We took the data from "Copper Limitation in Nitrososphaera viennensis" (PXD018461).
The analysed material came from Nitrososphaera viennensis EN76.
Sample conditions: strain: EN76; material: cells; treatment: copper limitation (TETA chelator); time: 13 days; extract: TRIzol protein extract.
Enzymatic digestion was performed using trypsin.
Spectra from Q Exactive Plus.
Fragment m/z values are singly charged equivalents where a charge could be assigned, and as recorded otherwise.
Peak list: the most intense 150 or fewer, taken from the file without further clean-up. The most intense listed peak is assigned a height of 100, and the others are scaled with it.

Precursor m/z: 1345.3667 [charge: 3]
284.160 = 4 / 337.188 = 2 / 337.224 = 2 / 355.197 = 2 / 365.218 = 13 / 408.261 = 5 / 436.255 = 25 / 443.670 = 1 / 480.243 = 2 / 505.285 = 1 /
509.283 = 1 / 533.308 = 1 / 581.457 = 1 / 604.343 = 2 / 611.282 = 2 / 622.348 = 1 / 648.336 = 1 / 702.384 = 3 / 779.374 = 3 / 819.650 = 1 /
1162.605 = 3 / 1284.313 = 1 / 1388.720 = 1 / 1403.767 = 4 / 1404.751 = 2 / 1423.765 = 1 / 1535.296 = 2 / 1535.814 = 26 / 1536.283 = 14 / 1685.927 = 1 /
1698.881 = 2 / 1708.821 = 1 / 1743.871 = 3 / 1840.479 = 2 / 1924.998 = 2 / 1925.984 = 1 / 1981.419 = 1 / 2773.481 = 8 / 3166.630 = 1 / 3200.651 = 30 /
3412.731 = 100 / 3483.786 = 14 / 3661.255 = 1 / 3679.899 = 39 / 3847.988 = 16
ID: SVPAPVAPDMPQAGTLSIQDVQSLLDSIESARVQSLSAR, 90%
Mods: none
Molecular formula: C172H289N49O60S
Calculated monoisotopic mass: 4033.0790 Da
Error: -0.2 ppm
Share of listed intensity explained: 78%
Bond coverage: 10 of 38
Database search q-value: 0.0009
Source protein: Uncharacterized protein (NVIE_010770, A0A060HF91)
Organism: Nitrososphaera viennensis
Neutral mass: 4033.078 Da
Order not fixed by the main ion series: S1-V2, P5-V6, P8-D9, P11-A13, G14-D26, S27-Q34, S35-R39
What each peak is: y32 at 3412.73; y35 at 3679.90; y30 at 3200.65; PAPVA internal at 436.26; y37 at 3847.99; y33 at 3483.79; VPAP internal at 365.22; y26 at 2773.48; y13 at 1403.77; b3 at 284.16; y13++ at 702.38; y29++ at 1535.30; b4-H2O at 337.19; PVAPDM internal at 611.28; PVAPD internal at 480.24; b4 at 355.20; b7-H2O at 604.34; y35++ at 1840.48; y5 at 533.31; b7 at 622.35